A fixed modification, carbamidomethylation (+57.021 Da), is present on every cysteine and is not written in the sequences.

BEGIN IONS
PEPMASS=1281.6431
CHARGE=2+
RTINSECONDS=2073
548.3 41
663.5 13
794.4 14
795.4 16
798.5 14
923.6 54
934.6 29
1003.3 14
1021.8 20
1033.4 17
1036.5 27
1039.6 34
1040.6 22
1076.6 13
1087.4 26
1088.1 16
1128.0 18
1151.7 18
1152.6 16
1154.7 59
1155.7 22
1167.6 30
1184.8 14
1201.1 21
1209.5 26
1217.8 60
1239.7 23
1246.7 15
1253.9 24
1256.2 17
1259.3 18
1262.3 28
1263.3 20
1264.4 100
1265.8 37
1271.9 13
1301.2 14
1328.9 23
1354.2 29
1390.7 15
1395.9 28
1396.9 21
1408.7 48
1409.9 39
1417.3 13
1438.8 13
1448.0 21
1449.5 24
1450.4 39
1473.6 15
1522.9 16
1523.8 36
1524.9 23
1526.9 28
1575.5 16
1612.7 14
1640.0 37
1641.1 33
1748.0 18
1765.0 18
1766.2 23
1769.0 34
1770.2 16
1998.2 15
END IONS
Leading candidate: VNVVEQEKIDKLMIEMDGTENK (99%)
Mods: none | Calculated monoisotopic mass: 2561.2717 Da | Precursor error: -0.0 ppm | Share of listed intensity explained: 50% | Backbone bonds with an ion: 10 of 21 | Order not shown by the fragments: V1-E7, K8-I9, K11-L12, G18-E20, N21-K22
Peak labels: y5 (548.3), y6 (663.5), y7 (794.4), b7 (798.5), y8 (923.6), y9 (1036.5), b9 (1039.6), b9 isotope (1040.6), b20++ (1151.7), b10 (1154.7), b10 isotope (1155.7), y10 (1167.6), b11-NH3 (1265.8), y12-H2O (1390.7), b12 (1395.9), b12 isotope (1396.9), y12 (1408.7), y12 isotope (1409.9), y13 (1523.8), y13 isotope (1524.9), b13 (1526.9), b14 (1640.0), b14 isotope (1641.1), y15-NH3 (1748.0), y15 (1765.0), y15 isotope (1766.2), b15 (1769.0), b15 isotope (1770.2)

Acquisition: The sample analysed here came from Mus musculus. The peptides come from proteins digested with trypsin. Which instrument? LTQ Orbitrap Velos. Fragments were measured at unit resolution, so match them within 0.5 m/z.